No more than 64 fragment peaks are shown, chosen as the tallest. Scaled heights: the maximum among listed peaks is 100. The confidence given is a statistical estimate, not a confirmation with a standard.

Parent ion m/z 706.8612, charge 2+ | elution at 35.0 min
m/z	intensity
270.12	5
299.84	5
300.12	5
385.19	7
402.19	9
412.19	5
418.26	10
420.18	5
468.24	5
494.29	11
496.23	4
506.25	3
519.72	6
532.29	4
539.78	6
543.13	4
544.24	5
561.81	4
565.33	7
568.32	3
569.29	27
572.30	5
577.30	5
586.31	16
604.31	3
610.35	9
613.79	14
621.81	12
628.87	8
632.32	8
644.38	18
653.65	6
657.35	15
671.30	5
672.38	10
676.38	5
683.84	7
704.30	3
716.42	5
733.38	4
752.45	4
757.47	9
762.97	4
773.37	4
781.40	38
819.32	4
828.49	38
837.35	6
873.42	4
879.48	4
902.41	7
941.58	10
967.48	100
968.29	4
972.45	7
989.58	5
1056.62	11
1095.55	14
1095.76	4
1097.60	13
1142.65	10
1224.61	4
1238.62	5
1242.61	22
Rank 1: GIFQWSEAAYIK
Estimated confidence: confident, 99%
Calculated monoisotopic mass: 1411.7136 Da
Bonds covered: 6 of 11
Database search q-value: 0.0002
Source protein: Amine oxidase domain-containing protein (PDIGIT_LOCUS4930, A0A9W4XT58)
Residues the ladder does not order: G1-I2, S6-E7, A9-K12
Fragment annotation:
270.12	5	?
299.84	5	?
300.12	5	?
385.19	7	?
402.19	9	?
412.19	5	?
418.26	10	?
420.18	5	?
468.24	5	?
494.29	11	y4
496.23	4	?
506.25	3	?
519.72	6	?
532.29	4	?
539.78	6	?
543.13	4	?
544.24	5	?
561.81	4	?
565.33	7	y5
568.32	3	?
569.29	27	?
572.30	5	?
577.30	5	?
586.31	16	?
604.31	3	?
610.35	9	?
613.79	14	?
621.81	12	y10^2
628.87	8	?
632.32	8	b5
644.38	18	?
653.65	6	?
657.35	15	?
671.30	5	?
672.38	10	?
676.38	5	?
683.84	7	?
704.30	3	?
716.42	5	?
733.38	4	?
752.45	4	?
757.47	9	?
762.97	4	?
773.37	4	?
781.40	38	y7
819.32	4	?
828.49	38	?
837.35	6	?
873.42	4	?
879.48	4	?
902.41	7	b8-17
941.58	10	?
967.48	100	y8
968.29	4	?
972.45	7	b9-18
989.58	5	?
1056.62	11	?
1095.55	14	y9
1095.76	4	?
1097.60	13	?
1142.65	10	?
1224.61	4	y10-18
1238.62	5	?
1242.61	22	y10

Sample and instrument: Biological source: Periconia digitata. Digestion protease: trypsin. For these measurements the instrument was timsTOF Pro.